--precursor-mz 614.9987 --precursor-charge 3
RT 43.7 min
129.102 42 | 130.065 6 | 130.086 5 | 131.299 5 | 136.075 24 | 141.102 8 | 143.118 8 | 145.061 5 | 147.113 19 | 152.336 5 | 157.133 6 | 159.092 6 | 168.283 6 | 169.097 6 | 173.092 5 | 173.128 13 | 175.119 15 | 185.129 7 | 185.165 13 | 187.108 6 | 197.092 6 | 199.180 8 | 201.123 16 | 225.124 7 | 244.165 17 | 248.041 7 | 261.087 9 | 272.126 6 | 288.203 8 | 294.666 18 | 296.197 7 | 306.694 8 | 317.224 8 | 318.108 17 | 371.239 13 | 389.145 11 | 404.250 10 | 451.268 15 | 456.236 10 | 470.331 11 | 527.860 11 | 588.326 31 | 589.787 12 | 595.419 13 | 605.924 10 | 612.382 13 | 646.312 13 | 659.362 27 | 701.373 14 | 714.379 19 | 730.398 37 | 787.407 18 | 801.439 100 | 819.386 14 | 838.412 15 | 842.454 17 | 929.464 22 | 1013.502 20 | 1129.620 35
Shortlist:
  KDQAASIAGSIAAAHYIR (0.99)
Modified residues: none
Molecular formula: C80H131N25O25
Monoisotopic mass: 1841.9748 Da
Bonds covered: 9 of 17
Organism: Candida albicans
Neutral mass: 1841.974 Da
Residues the ladder does not order: K1-I7, A8-S10
Explained peaks: 136.075 [imm. Y]; 145.061 [int(GS)]; 157.133 [int(IA-CO)]; 173.128 [int(SI-CO)]; 175.119 [y1]; 185.129 [int(IA)]; 201.123 [int(SI)]; 288.203 [y2]; 294.666 [y4++]; 451.268 [y3]; 456.236 [b10-H2O++]; 588.326 [y4]; 659.362 [y5]; 714.379 [b7]; 730.398 [y6]; 801.439 [y7]; 929.464 [b10]; 1129.620 [y11]

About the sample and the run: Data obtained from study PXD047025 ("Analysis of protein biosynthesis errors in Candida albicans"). This one is from Candida albicans. Sample details: strain: T0; genotype: wild type; material: cells; medium: YPD; time: exponential phase (OD 1.0-1.5). Peptides were generated by digestion with trypsin. The data come from Q Exactive.